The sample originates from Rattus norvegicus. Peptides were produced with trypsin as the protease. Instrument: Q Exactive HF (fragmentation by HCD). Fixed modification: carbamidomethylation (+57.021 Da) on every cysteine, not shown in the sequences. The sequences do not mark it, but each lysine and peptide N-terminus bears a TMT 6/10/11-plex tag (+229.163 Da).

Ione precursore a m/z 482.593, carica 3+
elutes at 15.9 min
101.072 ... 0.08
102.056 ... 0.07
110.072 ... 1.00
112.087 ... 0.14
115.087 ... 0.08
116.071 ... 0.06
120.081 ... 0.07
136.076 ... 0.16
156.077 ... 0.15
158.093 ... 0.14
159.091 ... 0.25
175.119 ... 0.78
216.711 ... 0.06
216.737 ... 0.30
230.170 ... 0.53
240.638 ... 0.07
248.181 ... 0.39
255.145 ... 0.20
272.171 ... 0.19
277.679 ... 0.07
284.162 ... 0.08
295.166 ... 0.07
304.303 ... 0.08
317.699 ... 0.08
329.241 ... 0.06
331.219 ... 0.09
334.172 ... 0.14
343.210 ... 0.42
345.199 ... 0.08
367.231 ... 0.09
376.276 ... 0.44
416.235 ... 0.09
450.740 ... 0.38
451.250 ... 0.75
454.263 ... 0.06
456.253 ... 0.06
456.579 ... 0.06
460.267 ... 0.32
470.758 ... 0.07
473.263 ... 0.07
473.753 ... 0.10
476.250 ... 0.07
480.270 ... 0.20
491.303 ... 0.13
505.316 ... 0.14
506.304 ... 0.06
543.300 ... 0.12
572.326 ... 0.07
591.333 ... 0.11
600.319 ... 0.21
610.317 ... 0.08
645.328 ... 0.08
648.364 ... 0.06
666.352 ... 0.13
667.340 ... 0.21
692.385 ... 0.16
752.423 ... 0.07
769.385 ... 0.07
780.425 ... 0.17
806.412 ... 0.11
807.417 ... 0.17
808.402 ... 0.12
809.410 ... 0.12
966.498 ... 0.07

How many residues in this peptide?
It has 10 residues.

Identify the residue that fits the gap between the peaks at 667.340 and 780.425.
The gap comes to 113.085. The residue that fits is leucine or isoleucine (L/I), residue mass 113.084.

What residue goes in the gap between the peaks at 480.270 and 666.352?
Here the gap is 186.082, a match for tryptophan (W) with its residue mass of 186.079.

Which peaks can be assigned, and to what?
[(101.072, "Q immonium"), (110.072, "H immonium"), (112.087, "R-NH3 immonium"), (158.093, "y1-NH3+"), (159.091, "W immonium"), (175.119, "y1+"), (230.170, "cleaved tag"), (240.638, "y4++"), (334.172, "b4++"), (343.210, "y3+"), (367.231, "b1+"), (476.250, "y8++"), (480.270, "y4+"), (610.317, "b3+"), (666.352, "y5+"), (667.340, "b4+"), (780.425, "b5+"), (966.498, "b6+")]

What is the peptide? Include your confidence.
HQDGLWHPAR, 99%

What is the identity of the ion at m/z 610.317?
For m/z 610.317, the assignment is b3+: the first 3 residues (HQD), charge 1+.

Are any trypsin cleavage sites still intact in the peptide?
Zero missed sites.

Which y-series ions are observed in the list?
y1, y3, y4, y5 and y8.